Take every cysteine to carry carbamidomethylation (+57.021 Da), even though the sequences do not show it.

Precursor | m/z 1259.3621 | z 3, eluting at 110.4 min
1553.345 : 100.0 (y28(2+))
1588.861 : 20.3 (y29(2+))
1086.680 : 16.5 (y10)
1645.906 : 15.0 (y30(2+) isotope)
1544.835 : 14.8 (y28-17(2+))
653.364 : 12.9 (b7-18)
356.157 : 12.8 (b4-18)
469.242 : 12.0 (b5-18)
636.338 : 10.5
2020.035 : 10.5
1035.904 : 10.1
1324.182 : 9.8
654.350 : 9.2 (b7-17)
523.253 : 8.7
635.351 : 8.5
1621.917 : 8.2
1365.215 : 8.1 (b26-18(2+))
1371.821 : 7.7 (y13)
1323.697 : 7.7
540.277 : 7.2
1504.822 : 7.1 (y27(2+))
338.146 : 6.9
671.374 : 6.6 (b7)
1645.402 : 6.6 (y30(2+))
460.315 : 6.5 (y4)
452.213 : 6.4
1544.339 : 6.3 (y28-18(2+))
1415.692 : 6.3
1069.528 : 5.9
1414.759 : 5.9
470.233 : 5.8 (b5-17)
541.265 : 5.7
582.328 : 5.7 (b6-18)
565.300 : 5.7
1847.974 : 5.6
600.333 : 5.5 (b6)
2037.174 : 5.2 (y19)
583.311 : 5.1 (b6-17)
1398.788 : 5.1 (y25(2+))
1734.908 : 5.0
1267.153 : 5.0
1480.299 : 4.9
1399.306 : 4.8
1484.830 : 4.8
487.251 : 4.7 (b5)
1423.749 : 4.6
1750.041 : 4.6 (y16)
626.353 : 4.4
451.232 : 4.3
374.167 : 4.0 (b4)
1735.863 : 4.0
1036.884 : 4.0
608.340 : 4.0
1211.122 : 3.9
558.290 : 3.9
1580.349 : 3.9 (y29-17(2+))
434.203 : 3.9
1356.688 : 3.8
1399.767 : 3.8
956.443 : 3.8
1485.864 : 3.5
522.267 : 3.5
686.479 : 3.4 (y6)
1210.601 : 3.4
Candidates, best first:
#1 NGTTILAPPDVQQQYLSSIQHLLGDGLTELITVIK (strong)
Formula: C169H279N43O54 | Monoisotopic mass: 3775.0408 Da | Precursor error: +6.3 ppm | Backbone bonds with an ion: 12 of 34 | Source protein: Peroxisomal biogenesis factor 3 (PEX3, P56589) | Organism: Homo sapiens | Neutral mass: 3775.064 Da

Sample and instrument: Species sampled: Homo sapiens. The sample: material: anti-Flag immunoprecipitate from whole-cell lysate; extract: Flag affinity pull-down, SDS-PAGE gel bands. The peptides come from proteins digested with trypsin. The mass spectrometer used was Q Exactive HF, with HCD as the fragmentation method.